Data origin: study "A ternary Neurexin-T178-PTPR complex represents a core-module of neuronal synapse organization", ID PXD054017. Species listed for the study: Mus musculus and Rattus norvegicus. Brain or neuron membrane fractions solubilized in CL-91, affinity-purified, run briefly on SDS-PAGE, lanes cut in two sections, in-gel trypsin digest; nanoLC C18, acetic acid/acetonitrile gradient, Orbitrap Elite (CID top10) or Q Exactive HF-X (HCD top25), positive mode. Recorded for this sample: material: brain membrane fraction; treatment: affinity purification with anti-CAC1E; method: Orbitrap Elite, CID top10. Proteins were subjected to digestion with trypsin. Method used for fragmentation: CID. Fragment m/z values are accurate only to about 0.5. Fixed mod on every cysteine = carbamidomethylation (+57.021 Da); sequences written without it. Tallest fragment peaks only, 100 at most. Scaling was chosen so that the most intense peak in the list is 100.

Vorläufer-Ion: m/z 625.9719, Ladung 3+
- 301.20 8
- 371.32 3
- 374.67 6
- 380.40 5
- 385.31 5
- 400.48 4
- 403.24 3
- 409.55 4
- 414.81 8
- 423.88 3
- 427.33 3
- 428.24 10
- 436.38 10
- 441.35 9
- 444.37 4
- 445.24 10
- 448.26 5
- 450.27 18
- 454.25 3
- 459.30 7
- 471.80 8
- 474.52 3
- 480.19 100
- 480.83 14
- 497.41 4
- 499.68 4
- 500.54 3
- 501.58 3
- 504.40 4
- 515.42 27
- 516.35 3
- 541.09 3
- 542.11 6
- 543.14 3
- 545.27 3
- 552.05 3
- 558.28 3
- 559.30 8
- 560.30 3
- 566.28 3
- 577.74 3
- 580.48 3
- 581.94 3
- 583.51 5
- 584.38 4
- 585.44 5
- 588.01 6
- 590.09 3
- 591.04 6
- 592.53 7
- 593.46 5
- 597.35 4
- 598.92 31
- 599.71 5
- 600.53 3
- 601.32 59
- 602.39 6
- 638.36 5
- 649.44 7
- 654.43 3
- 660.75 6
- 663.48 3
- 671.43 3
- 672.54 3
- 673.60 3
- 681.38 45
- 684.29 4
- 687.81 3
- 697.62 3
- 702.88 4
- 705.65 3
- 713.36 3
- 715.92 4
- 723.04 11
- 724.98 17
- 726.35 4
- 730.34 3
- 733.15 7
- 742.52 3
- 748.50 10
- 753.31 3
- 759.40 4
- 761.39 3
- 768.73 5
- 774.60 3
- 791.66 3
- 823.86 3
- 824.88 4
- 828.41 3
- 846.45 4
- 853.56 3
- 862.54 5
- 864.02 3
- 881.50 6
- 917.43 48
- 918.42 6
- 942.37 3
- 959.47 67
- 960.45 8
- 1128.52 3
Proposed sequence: AKEVSPM[Oxidation]SAPNM[Oxidation]PSIER
Posterior probability: 99%
Molecular formula: C77H130N22O28S2
Mass error: +3.9 ppm
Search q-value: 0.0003
Measured neutral mass: 1874.894 Da
Order not shown by the fragments: A1-V4, P6-M7, P10-N11, P13-R17
Labelled peaks: y5 601.32, y6 748.50, y8 959.47, y8^2+ 480.19, y10^2+ 559.30, y12^2+ 681.38, y13^2+ 724.98, b4 428.24, b5 515.42, b7 759.40, b8 846.45, b9 917.43, b11 1128.52, b9-H2O^2+ 450.27, b5 isotope 516.35, y5 isotope 602.39, b9 isotope 918.42, y8 isotope 960.45